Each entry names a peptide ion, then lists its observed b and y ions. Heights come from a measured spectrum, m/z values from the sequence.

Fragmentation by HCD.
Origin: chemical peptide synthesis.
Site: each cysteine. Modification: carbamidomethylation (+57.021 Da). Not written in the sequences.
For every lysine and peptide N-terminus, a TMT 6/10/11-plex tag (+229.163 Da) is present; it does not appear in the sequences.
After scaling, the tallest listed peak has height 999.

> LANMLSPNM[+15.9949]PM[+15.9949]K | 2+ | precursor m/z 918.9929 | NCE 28
343.254  380 (b1)
376.276  250 (y1)
414.291  290 (b2)
489.751  30 (y6++)
523.311  10 (y2)
528.334  290 (b3)
533.267  20 (y7++)
589.809  10 (y8++)
620.364  410 (y3)
659.375  460 (b4)
767.399  60 (y4)
772.459  729 (b5)
859.491  999 (b6)
881.442  30 (y5)
978.495  310 (y6)
1065.527  210 (y7)
1070.587  100 (b8)
1178.611  50 (y8)
1217.622  100 (b9)
1309.652  20 (y9)
1423.694  30 (y10)
1494.732  20 (y11)

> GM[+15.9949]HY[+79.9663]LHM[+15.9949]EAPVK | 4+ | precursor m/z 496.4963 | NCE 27
286.147  40 (b3++)
286.702  519 (y3++)
322.221  20 (y4++)
376.276  400 (y1)
404.503  90 (b7+++)
407.661  60 (b4++)
447.517  799 (b8+++)
471.196  819 (b9+++)
475.344  180 (y2)
503.547  60 (b10+++)
532.733  140 (b6++)
572.397  999 (y3)
606.251  30 (b7++)
643.434  30 (y4)
670.772  190 (b8++)
706.291  340 (b9++)
772.477  30 (y5)

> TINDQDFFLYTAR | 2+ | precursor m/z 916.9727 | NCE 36
175.119  230 (y1)
246.156  50 (y2)
331.218  300 (b1)
347.204  60 (y3)
444.302  120 (b2)
510.267  70 (y4)
558.345  90 (b3)
623.351  50 (y5)
673.372  290 (b4)
770.420  50 (y6)
801.430  60 (b5)
916.457  490 (b6)
917.488  999 (y7)
1032.515  50 (y8)
1063.526  190 (b7)
1160.573  260 (y9)
1210.594  160 (b8)
1275.600  60 (y10)
1323.678  70 (b9)
1389.643  100 (y11)
1486.742  20 (b10)
1502.727  80 (y12)

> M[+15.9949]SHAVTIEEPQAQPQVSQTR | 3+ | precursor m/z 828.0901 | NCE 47
175.119  189 (y1)
276.167  67 (y2)
301.152  999 (b3++)
336.670  677 (b4++)
377.206  78 (b1)
386.205  200 (b5++)
404.225  44 (y3)
436.729  89 (b6++)
464.238  122 (b2)
491.257  166 (y4)
493.271  11 (b7++)
557.792  11 (b8++)
590.326  100 (y5)
601.297  233 (b3)
672.334  155 (b4)
718.384  55 (y6)
771.402  67 (b5)
815.437  333 (y7)
872.450  22 (b6)
943.496  33 (y8)
1014.533  67 (y9)
1142.591  11 (y10)
1239.644  55 (y11)

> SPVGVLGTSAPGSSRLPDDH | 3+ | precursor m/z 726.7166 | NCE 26
156.077  182 (y1)
271.104  272 (y2)
483.183  182 (y4)
540.757  818 (y10++)
570.345  91 (b4)
576.276  182 (y11++)
619.792  91 (y12++)
669.413  545 (b5)
698.826  91 (y14++)
782.497  272 (b6)
839.519  91 (b7)
848.483  182 (b16++)
954.523  272 (b18++)
1012.036  272 (b19++)
1080.507  999 (y10)
1098.636  272 (b10)
1151.544  91 (y11)

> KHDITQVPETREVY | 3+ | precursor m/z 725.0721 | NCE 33
182.081  80 (y1)
294.218  50 (b1++)
362.747  90 (b2++)
420.261  999 (b3++)
447.222  60 (y7++)
476.803  200 (b4++)
527.326  220 (b5++)
566.293  20 (y4)
587.428  80 (b1)
591.356  769 (b6++)
640.890  509 (b7++)
667.341  310 (y5)
753.938  130 (b9++)
796.384  30 (y6)
804.461  20 (b10++)
839.514  20 (b3)
893.436  559 (y7)
992.505  120 (y8)
1120.563  60 (y9)
1181.704  30 (b6)
1221.611  110 (y10)
1280.773  20 (b7)
1334.695  120 (y11)

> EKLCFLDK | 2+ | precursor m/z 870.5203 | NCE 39
359.213  150 (b1)
376.276  999 (y1)
491.303  150 (y2)
495.296  40 (b4++)
568.831  30 (b5++)
604.387  90 (y3)
625.373  10 (b6++)
682.886  70 (b7++)
691.418  90 (y7++)
716.471  260 (b2)
751.455  70 (y4)
829.555  130 (b3)
911.486  110 (y5)
989.585  70 (b4)
1024.570  70 (y6)
1136.654  90 (b5)
1249.738  50 (b6)
1364.765  200 (b7)
1381.828  30 (y7)

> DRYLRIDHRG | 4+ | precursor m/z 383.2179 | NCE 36
185.103  40 (y3++)
232.140  100 (y2)
242.617  20 (y4++)
251.153  180 (b2++)
299.159  20 (y5++)
311.854  150 (b5+++)
332.684  70 (b3++)
345.197  230 (b1)
349.548  20 (b6+++)
369.199  999 (y3)
377.209  50 (y6++)
387.891  579 (b7+++)
389.226  80 (b4++)
395.892  120 (y9+++)
433.577  80 (b8+++)
433.751  100 (y7++)
467.277  40 (b5++)
484.226  100 (y4)
515.283  100 (y8++)
523.819  30 (b6++)
581.333  40 (b7++)
597.310  50 (y5)
777.446  20 (b4)

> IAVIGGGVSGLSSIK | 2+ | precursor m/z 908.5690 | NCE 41
343.254  669 (b1)
376.276  240 (y1)
414.291  999 (b2)
489.360  60 (y2)
513.360  400 (b3)
576.392  60 (y3)
626.444  70 (b4)
663.424  60 (y4)
683.465  40 (b5)
740.487  40 (b6)
776.508  10 (y5)
797.508  70 (b7)
833.529  10 (y6)
896.577  20 (b8)

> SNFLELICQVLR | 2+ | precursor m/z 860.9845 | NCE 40
175.119  769 (y1)
288.203  100 (y2)
317.202  280 (b1)
387.271  80 (y3)
431.245  320 (b2)
515.330  60 (y4)
578.314  480 (b3)
675.361  130 (y5)
691.398  290 (b4)
788.445  110 (y6)
820.440  999 (b5)
901.529  290 (y7)
933.524  619 (b6)
1030.571  180 (y8)
1046.608  200 (b7)
1143.655  170 (y9)
1206.639  70 (b8)
1290.724  120 (y10)
1404.767  90 (y11)

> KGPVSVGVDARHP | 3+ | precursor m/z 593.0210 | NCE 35
116.071  60 (y1)
253.130  80 (y2)
294.218  40 (b1++)
322.728  60 (b2++)
420.789  160 (b4++)
464.305  210 (b5++)
480.268  509 (y4)
513.839  140 (b6++)
542.350  130 (b7++)
591.884  90 (b8++)
649.398  999 (b9++)
684.916  110 (b10++)
751.385  100 (y7)
762.967  180 (b11++)
850.453  40 (y8)
937.485  50 (y9)
1190.628  30 (y12)